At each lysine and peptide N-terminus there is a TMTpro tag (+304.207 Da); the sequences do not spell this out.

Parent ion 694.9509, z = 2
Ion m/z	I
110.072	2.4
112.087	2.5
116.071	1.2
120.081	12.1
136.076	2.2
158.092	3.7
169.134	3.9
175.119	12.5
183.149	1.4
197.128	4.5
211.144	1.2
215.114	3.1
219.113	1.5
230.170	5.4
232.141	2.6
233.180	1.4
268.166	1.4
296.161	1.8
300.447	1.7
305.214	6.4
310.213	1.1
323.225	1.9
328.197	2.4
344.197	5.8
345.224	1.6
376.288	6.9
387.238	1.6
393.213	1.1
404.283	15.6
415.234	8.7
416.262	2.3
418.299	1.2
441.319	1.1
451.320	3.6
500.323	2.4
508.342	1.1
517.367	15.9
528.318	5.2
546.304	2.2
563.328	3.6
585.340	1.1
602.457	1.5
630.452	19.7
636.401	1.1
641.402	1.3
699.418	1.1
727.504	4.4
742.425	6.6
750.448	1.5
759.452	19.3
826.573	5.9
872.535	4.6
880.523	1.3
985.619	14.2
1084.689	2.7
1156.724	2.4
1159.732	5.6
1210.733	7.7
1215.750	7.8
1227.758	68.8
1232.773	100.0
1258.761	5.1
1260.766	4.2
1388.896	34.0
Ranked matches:
1. VLIPVFALGR (99%)
Modifications: only the fixed ones
Chemical formula: C61[13C]7H114N14[15N]2O14
Calculated monoisotopic mass: 1387.8876 Da
Error: -0.3 ppm
Bonds covered: 9 of 9
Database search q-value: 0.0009
Species: Homo sapiens
Residues the ladder does not order: none
Interpreted peaks:
175.12	y1
232.14	y2
345.22	y3
416.26	y4
563.33	y5
759.45	y7
872.54	y8
985.62	y9
404.28	b1
517.37	b2
630.45	b3
727.50	b4
826.57	b5
158.09	y1-NH3
215.11	y2-NH3
328.20	y3-NH3
546.30	y5-NH3
742.43	y7-NH3
376.29	a1
602.46	a3
1388.90	p
310.21	int IPV
344.20	int PVF
415.23	int PVFA
528.32	int PVFAL
585.34	int PVFALG
112.09	Imm-R-NH3
120.08	Imm-F
305.21	cleaved tag

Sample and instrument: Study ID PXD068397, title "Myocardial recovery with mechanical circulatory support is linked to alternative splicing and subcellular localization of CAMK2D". Source organism: Homo sapiens. Protein cleavage by trypsin. The peptides were measured on Q Exactive HF-X. Fragment peaks have been charge-reduced to 1+ wherever their charge could be determined.